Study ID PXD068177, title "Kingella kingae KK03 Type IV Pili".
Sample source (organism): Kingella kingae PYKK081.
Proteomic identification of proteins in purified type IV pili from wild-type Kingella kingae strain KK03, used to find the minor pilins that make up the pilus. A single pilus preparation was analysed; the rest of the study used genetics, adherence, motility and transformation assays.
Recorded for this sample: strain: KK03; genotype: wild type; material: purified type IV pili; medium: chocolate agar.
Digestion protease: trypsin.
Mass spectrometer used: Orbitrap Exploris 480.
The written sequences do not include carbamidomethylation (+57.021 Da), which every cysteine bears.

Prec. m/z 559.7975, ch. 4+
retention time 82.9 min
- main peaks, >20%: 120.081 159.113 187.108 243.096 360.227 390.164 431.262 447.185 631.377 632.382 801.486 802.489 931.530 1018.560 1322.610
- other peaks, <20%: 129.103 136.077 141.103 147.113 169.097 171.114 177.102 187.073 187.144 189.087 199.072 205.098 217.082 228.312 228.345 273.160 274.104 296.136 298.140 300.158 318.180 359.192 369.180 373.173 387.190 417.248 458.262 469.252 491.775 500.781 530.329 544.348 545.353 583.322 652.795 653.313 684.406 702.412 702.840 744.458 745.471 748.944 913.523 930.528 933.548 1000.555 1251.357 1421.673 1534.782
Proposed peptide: TGHTNNDPTRLDVLATLLER (fairly confident, 90%)
Chemical formula: C94H158N30O33 | Mass error: +0.1 ppm | Bond coverage: 8 of 19 | Protein: Class B acid phosphatase (aphA, A0AAX2J241) | Order not shown by the fragments: T1-H3, T4-D7, P8-D12, L18-R20
Peak annotations: 296.136 b3+; 417.248 y3+; 530.329 y4+; 631.377 y5+; 652.795 b12-H2O++; 684.406 y6-H2O+; 702.412 y6+; 748.944 y13++; 1322.610 b12+; 1421.673 b13+; 1534.782 b14+
Probably mixed in: VSEGLSLAGGVK, charge 2, m/z 558.82; its peaks: 147.113 y1+; 187.108 b2+; 360.227 y4+; 373.173 b4+; 431.262 y5+; 544.348 y6+; 744.458 y8+; 801.486 y9+; 930.528 y10+